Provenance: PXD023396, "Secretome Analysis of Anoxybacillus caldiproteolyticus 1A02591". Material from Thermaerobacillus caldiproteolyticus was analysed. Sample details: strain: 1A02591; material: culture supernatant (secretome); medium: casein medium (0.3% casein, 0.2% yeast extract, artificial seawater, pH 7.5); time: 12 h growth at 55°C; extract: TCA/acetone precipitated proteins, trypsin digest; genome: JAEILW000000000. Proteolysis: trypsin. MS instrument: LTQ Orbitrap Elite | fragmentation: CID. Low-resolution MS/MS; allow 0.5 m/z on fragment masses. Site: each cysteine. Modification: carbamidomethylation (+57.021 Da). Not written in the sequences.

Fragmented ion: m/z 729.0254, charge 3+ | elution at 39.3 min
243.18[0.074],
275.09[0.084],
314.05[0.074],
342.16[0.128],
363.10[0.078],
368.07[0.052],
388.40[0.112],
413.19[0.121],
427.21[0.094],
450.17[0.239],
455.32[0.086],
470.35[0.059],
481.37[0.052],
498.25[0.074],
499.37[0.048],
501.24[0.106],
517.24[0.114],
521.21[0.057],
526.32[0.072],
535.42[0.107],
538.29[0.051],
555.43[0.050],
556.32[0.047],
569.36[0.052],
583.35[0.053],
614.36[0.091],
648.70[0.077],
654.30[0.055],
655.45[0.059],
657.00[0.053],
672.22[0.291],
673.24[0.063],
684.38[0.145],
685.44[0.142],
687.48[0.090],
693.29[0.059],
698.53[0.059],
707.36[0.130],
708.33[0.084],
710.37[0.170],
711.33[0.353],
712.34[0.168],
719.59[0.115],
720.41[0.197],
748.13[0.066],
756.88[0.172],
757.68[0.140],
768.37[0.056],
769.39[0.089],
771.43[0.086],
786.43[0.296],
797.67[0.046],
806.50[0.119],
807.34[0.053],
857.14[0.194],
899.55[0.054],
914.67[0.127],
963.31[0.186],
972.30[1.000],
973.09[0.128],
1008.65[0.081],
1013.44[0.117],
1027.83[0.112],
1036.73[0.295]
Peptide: IEDDTVVTKDGNESLTHSPK (99%)
Calculated mass: 2184.0546 Da
Error: -0.1 ppm
Protein: Xaa-Pro aminopeptidase (HNR31_000184, A0A7V9Z3L7)
Species: Thermaerobacillus caldiproteolyticus
Residues the ladder does not order: G11-E13, S14-L15, T16-K20
Assigned peaks: y5 569.36 | y7 +SL 769.39 | y10++ +GNE 535.42 | y12++ +KD 657.00 | y13++ +T 707.36 | y14++ +V 756.88 | y15++ +V 806.50 | y16++ +T 857.14 | y17++ +D 914.67 | y18++ +D 972.30 | y19++ +E 1036.73 | b2 +IE 243.18 | b9++ 501.24 | y4-H2O or y8++ 450.17